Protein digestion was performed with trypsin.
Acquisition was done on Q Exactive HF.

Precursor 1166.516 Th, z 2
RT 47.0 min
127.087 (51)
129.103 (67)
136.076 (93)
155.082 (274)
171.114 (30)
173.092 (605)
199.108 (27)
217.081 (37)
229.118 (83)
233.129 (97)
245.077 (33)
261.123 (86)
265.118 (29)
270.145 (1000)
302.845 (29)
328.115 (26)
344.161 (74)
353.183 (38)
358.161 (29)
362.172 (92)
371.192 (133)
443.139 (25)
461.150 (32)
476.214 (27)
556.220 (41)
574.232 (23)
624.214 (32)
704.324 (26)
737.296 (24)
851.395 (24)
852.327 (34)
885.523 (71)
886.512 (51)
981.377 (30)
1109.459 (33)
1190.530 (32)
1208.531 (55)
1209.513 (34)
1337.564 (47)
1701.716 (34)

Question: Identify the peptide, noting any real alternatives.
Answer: LDESEYDEKVEYSNPYTPGP, near certain

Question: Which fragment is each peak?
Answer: 270.145 -> y3 | 173.092 -> y2 | 155.082 -> y2-H2O | 371.192 -> y4 | 233.129 -> PY-CO internal | 136.076 -> imm(Y) | 362.172 -> PYT internal | 261.123 -> PY internal | 229.118 -> b2 | 344.161 -> PYT-H2O internal | 1208.531 -> b10 | 1337.564 -> b11 | 556.220 -> b5-H2O | 353.183 -> y4-H2O | 217.081 -> ES internal | 1701.716 -> b14 | 852.327 -> b7 | 1109.459 -> b9 | 245.077 -> DE internal | 461.150 -> DESE internal | 1190.530 -> b10-H2O | 171.114 -> TP-CO internal | 981.377 -> b8 | 358.161 -> b3 | 265.118 -> YT internal | 199.108 -> TP internal | 476.214 -> NPYT internal | 737.296 -> b6 | 574.232 -> b5

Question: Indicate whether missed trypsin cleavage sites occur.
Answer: Uncut after K9; total 1.

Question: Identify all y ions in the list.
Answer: y2, y3 and y4.

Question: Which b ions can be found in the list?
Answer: b2, b3, b5, b6, b7, b8, b9, b10, b11 and b14.

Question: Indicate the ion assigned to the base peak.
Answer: m/z 270.145 is due to y3, that is, the last 3 residues (PGP), charge 1+.